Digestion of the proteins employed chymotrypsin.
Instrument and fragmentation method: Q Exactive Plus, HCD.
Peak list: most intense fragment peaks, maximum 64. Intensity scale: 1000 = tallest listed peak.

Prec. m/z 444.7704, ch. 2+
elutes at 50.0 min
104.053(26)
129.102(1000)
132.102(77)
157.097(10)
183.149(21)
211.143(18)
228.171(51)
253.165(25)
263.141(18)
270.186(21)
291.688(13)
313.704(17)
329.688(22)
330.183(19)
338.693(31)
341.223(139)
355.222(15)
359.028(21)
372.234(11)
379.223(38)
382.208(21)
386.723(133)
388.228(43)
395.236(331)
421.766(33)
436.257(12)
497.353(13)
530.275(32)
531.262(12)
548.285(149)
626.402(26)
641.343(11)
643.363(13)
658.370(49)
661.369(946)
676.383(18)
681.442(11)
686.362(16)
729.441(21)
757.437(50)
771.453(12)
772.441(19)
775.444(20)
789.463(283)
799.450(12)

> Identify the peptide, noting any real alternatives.
- VKLREML, high

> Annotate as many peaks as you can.
Imm-M	104.053
y1	132.102
b2-NH3	211.143
b2	228.171
y2	263.141
b5²⁺	313.704
b6²⁺	379.223
y6-NH3²⁺	386.723
y6²⁺	395.236
precursor-NH3²⁺	436.257
b4	497.353
y4-H2O	530.275
y4-NH3	531.262
y4	548.285
b5	626.402
y5-H2O	643.363
y5	661.369
a6	729.441
b6	757.437
y6-H2O	771.453
y6-NH3	772.441
y6	789.463

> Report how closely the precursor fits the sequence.
0.0 ppm, based on a calculated m/z of 444.7704.

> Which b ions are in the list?
b2, b4, b5 and b6.

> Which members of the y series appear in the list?
y1, y2, y4, y5 and y6.